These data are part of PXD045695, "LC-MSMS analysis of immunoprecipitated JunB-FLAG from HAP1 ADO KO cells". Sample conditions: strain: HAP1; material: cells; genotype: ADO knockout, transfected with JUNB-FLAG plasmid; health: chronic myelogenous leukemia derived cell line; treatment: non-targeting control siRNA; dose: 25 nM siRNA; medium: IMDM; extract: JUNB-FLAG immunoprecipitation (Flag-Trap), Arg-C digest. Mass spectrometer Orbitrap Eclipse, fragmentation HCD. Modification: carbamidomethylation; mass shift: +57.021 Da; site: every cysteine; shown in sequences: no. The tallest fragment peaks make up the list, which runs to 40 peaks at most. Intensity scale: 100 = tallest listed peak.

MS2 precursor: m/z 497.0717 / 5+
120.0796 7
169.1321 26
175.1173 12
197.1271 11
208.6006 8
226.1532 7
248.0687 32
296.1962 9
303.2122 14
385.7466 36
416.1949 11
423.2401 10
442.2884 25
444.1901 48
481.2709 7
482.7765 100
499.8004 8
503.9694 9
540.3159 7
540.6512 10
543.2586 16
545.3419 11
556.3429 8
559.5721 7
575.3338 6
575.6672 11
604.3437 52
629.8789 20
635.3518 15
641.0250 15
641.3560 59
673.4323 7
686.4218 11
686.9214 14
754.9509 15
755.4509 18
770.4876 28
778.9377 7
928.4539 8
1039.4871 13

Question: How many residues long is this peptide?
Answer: It contains 21 residues.

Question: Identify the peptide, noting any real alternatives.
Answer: SCPVVQSSQHLFLDLPKLEKR
Reliability: 0.99

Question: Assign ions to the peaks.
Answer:
  175.1173 y1 +R
  303.2122 y2 +K
  545.3419 y4 +LE
  673.4323 y5 +K
  770.4876 y6 +P
  385.7466 y6²⁺
  442.2884 y7²⁺ +L
  499.8004 y8²⁺ +D
  556.3429 y9²⁺ +L
  629.8789 y10²⁺ +F
  686.4218 y11²⁺ +L
  754.9509 y12²⁺ +H
  575.3338 y14³⁺ +SQ
  604.3437 y15³⁺ +S
  248.0687 b2 +SC
  444.1901 b4 +PV
  543.2586 b5 +V
  416.1949 a4
  169.1321 int. PV-CO
  197.1271 int. PV
  226.1532 int. PK
  296.1962 int. PVV
  120.0796 F immonium
  575.6672 y14³⁺ isotope
  686.9214 y11²⁺ isotope
  755.4509 y12²⁺ isotope

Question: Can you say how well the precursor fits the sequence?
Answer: That is an error of +0.5 ppm, since the calculated m/z is 497.0715.